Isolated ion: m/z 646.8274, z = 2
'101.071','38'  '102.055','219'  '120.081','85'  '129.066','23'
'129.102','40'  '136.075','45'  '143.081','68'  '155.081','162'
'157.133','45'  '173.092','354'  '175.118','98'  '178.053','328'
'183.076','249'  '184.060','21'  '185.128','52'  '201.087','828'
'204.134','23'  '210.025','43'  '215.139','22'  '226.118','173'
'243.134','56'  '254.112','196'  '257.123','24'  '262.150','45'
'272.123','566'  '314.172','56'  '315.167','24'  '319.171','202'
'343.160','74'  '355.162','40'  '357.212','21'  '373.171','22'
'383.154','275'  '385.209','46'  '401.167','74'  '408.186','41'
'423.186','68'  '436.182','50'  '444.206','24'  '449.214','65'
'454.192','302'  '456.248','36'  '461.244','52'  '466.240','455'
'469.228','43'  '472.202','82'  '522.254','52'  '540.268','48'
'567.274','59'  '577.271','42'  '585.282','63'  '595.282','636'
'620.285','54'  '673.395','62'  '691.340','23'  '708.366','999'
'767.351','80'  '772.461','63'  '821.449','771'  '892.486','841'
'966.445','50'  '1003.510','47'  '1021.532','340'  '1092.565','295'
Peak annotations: {"175.118": "y1", "262.150": "y2", "319.171": "y3", "466.240": "y4", "595.282": "y5", "708.366": "y6", "821.449": "y7", "892.486": "y8", "1021.532": "y9", "1092.565": "y10", "201.087": "b2", "272.123": "b3", "401.167": "b4", "472.202": "b5", "585.282": "b6", "449.214": "y4-NH3", "577.271": "y5-H2O", "691.340": "y6-NH3", "1003.510": "y9-H2O", "183.076": "b2-H2O", "254.112": "b3-H2O", "383.154": "b4-H2O", "454.192": "b5-H2O", "567.274": "b6-H2O", "102.055": "a1", "173.092": "a2", "373.171": "a4", "444.206": "a5", "143.081": "AA internal", "157.133": "AL-CO internal", "185.128": "AL internal", "215.139": "LE-CO internal", "243.134": "LE internal", "314.172": "EAL internal", "343.160": "AAEA internal", "385.209": "AEAL internal", "120.081": "imm(F)"}
Likeliest peptide: EAAEALLEFGSR
Est. probability: 99%
Theoretical neutral mass: 1291.6408 Da; Mass error: -0.5 ppm; Share of listed intensity explained: 84%; Cleavages seen: 10 of 11; Measured neutral mass: 1291.640 Da

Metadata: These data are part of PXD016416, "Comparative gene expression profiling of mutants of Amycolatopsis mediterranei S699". Sample from Amycolatopsis mediterranei S699. The sample: material: cells. The enzyme used for digestion was trypsin. MS used: Q Exactive.